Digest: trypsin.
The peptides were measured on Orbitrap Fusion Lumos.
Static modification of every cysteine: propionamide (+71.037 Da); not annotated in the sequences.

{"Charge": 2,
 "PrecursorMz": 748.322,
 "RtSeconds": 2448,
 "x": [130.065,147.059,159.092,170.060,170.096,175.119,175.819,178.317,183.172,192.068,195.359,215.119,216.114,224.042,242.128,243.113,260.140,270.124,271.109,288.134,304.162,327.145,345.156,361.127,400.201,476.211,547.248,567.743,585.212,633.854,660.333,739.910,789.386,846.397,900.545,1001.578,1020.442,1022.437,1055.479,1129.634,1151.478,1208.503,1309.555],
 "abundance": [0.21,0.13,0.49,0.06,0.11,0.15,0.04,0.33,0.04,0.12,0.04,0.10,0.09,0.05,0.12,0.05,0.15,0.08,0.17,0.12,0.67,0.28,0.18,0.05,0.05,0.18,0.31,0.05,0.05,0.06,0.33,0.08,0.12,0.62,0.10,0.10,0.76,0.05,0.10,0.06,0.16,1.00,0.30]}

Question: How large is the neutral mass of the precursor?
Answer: A neutral mass of 1494.629 Da follows from (m/z − 1.00728) × 2.

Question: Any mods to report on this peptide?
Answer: Negative.

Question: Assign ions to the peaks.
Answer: 175.119: y1, 304.162: y2, 476.211: y4, 547.248: y5, 660.333: y6, 846.397: y8, 1151.478: y10, 1208.503: y11, 1309.555: y12, 288.134: b2, 345.156: b3, 270.124: b2-H2O, 327.145: b3-H2O, 260.140: a2, 159.092: Imm-W

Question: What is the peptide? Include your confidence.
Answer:
* WTGMCGELAGDER: confident

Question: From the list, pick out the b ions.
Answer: b2 and b3.

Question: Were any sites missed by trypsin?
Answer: None present.

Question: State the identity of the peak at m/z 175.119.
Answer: Assignment for m/z 175.119: y1, i.e. the last residue (R), charge 1+.

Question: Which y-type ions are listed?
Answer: y1, y2, y4, y5, y6, y8, y10, y11 and y12.